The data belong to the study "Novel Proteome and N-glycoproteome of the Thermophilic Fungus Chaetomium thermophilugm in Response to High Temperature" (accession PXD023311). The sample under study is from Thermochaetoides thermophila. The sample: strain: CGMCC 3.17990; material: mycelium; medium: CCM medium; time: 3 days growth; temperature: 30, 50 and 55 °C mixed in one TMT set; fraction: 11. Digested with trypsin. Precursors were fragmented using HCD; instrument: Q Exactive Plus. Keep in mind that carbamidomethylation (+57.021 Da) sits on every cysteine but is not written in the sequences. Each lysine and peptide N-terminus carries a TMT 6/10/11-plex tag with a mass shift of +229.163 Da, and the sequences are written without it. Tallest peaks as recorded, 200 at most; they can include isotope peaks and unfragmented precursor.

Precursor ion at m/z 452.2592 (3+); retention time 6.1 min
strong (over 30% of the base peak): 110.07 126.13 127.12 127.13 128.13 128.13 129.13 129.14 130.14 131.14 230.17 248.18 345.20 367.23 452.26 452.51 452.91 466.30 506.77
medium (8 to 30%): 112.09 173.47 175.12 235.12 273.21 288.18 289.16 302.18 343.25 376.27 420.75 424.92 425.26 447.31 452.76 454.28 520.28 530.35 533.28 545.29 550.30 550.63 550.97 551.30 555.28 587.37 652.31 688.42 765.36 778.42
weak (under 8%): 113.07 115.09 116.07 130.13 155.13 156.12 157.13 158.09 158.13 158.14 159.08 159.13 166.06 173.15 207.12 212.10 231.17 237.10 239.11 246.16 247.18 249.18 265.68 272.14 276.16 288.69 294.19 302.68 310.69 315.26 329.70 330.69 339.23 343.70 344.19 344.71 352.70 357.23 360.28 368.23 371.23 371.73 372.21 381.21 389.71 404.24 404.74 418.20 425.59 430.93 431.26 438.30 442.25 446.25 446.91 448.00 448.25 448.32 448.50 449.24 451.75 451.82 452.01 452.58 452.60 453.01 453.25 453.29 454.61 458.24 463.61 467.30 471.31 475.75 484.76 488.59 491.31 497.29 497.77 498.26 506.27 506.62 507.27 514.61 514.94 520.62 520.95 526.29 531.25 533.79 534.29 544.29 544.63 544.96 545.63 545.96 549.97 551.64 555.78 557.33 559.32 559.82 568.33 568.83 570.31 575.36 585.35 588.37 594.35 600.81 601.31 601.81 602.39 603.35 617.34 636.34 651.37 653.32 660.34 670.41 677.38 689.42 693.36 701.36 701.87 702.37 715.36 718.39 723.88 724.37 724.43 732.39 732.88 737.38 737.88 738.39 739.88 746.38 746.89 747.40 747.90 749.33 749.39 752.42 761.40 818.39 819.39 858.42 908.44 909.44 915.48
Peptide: HVHTGM(ox)AK
Conf.: confident, 99%
Next best: none
Molecular formula: C53[13C]8H101N15[15N]2O15S | Calculated mass: 1353.7593 Da | Explained intensity: 41% | Bond coverage: 7 of 7 | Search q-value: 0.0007
Peak labels: imm H (110.07) | p+++ (452.26) | b2 (466.30) | b1 (367.23) | reporter ion (127.12) | reporter ion (127.13) | cleaved tag (230.17) | reporter ion (126.13) | reporter ion (129.14) | reporter ion (128.13) | reporter ion (128.13) | reporter ion (131.14) | reporter ion (129.13) | reporter ion (130.14) | y4-CH4SO (587.37) | y2 (447.31) | y5-CH4SO (688.42) | y3-NH3++ (289.16) | y3-CH4SO (530.35) | y1 (376.27) | b3++ (302.18) | a2 (438.30) | y4 (651.37) | a1 (339.23) | y4-CH4SO 13C (588.37) | b2 13C (467.30) | b4++ (352.70) | b3 (603.35) | b4-H2O++ (343.70) | b5++ (381.21) | b5-H2O++ (372.21) | b1 13C (368.23) | y5 (752.42) | p-CH4SO+++ 13C (431.26) | y2 13C (448.32) | y5-CH4SO 13C (689.42) | p-CH4SO+++ (430.93) | a3 (575.36) | reporter ion (130.13) | y3 (594.35) | b3++ 13C (302.68) | p-H2O+++ (446.25) | cleaved tag 13C (231.17)